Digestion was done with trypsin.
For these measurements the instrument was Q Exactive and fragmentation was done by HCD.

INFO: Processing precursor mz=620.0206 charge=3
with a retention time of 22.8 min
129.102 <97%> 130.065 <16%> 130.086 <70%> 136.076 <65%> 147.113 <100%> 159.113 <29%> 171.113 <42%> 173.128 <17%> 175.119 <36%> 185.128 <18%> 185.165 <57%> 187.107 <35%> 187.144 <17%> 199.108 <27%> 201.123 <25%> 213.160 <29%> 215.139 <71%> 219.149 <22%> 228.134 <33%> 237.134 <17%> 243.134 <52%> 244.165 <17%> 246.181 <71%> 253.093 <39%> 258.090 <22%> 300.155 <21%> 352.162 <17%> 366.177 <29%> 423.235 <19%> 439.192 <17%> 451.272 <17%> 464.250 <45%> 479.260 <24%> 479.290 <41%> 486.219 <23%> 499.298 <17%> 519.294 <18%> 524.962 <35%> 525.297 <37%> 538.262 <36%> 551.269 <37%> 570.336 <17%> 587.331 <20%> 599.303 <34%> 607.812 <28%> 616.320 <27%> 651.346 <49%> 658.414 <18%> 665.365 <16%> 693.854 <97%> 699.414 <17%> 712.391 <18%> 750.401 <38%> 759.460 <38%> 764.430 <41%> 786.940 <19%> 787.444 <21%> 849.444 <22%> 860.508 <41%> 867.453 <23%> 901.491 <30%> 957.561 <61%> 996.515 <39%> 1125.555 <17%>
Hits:
* VSVHDIIHPTTGELIVK (prob. 0.99)
Mods: none
Monoisotopic mass: 1857.0360 Da
Bonds covered: 14 of 16
Neutral mass: 1857.040 Da
Residues whose order the peaks leave open: V1-S2, G12-E13
Peak identities:
ion	m/z
y1-H2O	129.102
y1-NH3	130.086
y1	147.113
a2	159.113
b2	187.107
y2	246.181
internal-PTT	300.155
internal-VHD	352.162
internal-HDI	366.177
b4	423.235
internal-SVHD	439.192
internal-HDII	479.260
internal-PTTGE	486.219
y14+++	524.962
y14+++ 13C	525.297
b5	538.262
internal-PTTGEL	599.303
b6	651.346
y6	658.414
b13++	693.854
b14++	750.401
y7	759.460
b7	764.430
y14++	786.940
y14++ 13C	787.444
y8	860.508
b8	901.491
y9	957.561